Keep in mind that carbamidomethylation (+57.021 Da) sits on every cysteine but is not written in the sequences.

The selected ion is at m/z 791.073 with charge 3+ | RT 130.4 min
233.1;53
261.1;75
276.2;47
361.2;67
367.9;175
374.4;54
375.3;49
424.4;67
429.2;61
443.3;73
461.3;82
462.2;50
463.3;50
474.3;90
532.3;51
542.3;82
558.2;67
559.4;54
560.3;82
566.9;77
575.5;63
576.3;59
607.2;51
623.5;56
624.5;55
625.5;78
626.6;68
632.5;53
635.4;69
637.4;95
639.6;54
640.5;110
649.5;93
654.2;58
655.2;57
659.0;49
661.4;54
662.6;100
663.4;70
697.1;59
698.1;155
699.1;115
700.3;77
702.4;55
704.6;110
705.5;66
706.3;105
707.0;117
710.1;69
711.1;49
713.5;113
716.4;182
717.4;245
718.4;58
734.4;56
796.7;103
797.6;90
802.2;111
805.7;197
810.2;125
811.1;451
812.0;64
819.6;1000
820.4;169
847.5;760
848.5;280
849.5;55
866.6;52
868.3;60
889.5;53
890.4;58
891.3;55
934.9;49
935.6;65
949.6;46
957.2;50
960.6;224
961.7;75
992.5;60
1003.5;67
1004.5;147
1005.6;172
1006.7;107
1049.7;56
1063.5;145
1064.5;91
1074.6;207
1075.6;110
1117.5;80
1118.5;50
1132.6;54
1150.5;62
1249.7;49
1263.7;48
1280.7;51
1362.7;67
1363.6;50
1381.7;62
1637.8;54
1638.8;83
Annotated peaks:
361.2 → y3 +SVR
474.3 → y4 +L
637.4 → y5 +Y
734.4 → y6 +P
367.9 → y6++
847.5 → y7 +I
960.6 → y8 +L
1074.6 → y9 +N
1063.5 → b9
649.5 → b11++ +SF
706.3 → b12++ +N
1637.8 → b14 +LI
819.6 → b14++
949.6 → b16++ +PY
1049.7 → b18++ +LS
716.4 → y6-H2O
717.4 → y6-NH3
640.5 → b11-H2O++
718.4 → y6-NH3 iso1
848.5 → y7 iso1
961.7 → y8 iso1
1064.5 → b9 iso1
1075.6 → y9 iso1
Possible sequences:
1. AEHMGYVFQSFNLIPYLSVR, probability 99%
Molecular formula: C111H163N27O29S | Calculated monoisotopic mass: 2370.1831 Da | Bond coverage: 9 of 19 | Residues the ladder does not order: A1-Q9, S10-F11, V19-R20

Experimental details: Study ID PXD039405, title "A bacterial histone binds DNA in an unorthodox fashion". Sample details: organism: Bdellovibrio bacteriovorus; material: cells; extract: sucrose gradient top fraction (soluble cytosolic proteins); method: LTQ Orbitrap Velos, CID, 120 min stepped gradient. Digestion enzyme: trypsin. Fragment ions were generated by CID. Fragment tolerance: 0.5 m/z.